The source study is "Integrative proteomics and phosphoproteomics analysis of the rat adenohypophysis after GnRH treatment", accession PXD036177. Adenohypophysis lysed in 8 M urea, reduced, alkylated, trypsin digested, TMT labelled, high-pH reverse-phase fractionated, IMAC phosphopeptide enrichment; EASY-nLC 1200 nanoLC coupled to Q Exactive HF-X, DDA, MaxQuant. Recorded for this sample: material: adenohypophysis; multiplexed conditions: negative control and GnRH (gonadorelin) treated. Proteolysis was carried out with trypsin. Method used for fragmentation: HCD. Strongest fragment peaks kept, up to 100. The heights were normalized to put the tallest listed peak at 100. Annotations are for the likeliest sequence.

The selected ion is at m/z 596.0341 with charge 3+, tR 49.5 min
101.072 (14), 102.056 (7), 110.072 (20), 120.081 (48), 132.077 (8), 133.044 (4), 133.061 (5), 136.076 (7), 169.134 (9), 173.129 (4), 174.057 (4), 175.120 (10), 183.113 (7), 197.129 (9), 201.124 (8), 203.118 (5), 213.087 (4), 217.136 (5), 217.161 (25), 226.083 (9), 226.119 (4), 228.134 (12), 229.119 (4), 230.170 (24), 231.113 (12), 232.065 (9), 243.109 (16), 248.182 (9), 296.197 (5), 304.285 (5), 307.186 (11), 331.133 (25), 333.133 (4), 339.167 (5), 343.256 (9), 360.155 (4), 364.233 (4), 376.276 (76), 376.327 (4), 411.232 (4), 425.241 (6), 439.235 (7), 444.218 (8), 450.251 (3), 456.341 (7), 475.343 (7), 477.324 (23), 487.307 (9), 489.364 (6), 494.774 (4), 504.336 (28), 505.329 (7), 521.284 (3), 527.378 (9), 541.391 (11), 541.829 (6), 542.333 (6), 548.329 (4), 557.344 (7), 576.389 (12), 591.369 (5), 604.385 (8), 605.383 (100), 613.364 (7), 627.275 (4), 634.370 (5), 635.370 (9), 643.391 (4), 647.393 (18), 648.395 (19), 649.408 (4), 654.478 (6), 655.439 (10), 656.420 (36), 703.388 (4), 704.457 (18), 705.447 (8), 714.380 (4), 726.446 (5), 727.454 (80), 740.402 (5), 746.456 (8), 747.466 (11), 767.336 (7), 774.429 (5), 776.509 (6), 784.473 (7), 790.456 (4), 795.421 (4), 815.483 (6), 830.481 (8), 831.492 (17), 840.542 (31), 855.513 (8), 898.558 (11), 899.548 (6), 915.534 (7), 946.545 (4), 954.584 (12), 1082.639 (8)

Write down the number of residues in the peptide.
Number of residues: 12.

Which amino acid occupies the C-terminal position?
The residue is lysine (K).

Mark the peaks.
y1 +K(tmt) at 376.28 | y2 +Q at 504.34 | y3 +T at 605.38 | y4 +V at 704.46 | y6 +NQ at 946.55 | b1 +(tmt)-L at 343.26 | b2 +L at 456.34 | b3 +A at 527.38 | b4 +E at 656.42 | b5 +A at 727.45 | b6 +L at 840.54 | b7 +N at 954.58 | b8 +Q at 1082.64 | y2-NH3 at 487.31 | y5-NH3 at 815.48 | immonium Q at 101.07 | immonium E at 102.06 | cleaved tag at 230.17

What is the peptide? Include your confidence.
1) (tmt)-LLAEALNQVTQK(tmt) [0.99]

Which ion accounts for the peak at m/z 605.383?
Peak m/z 605.383 -> y3: the last 3 residues (TQK), charge 1+.

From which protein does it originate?
Protein kinase C delta type (Prkcd, P09215), residues 286 to 297.

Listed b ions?
b1, b2, b3, b4, b5, b6, b7 and b8.